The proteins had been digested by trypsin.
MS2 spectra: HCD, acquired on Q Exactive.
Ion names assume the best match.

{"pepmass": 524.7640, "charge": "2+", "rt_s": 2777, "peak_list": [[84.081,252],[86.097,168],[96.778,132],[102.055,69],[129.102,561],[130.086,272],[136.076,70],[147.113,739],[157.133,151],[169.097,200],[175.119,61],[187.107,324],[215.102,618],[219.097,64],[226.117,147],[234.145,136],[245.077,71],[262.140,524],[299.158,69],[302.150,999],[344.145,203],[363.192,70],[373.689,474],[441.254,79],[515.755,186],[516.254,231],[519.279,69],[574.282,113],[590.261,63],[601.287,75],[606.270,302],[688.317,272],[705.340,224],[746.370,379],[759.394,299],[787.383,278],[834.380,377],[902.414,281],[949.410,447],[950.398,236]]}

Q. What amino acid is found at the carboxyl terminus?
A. Lysine [K].

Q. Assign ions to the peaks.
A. y1+ = 147.113, y2+ = 262.140, b4+ = 441.254, b5+ = 601.287, b6+ = 688.317, b7+ = 787.383, b8+ = 902.414, y1-H2O+ = 129.102, y1-NH3+ = 130.086, y5-H2O+ = 590.261, a7+ = 759.394, prec-H2O++ = 515.755, prec-NH3++ = 516.254, imm. K-NH3 = 84.081, imm. L/I = 86.097

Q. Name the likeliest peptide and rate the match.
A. RGNLC[Carbamidomethyl]SVDK
Match confidence: 99%
Likely also present: VDEVNEESK, 2+, precursor 524.74. Ions: b2+ = 215.102, y2+ = 234.145, b3+ = 344.145, y5+ = 606.270, y6+ = 705.340, y7+ = 834.380, y8+ = 949.410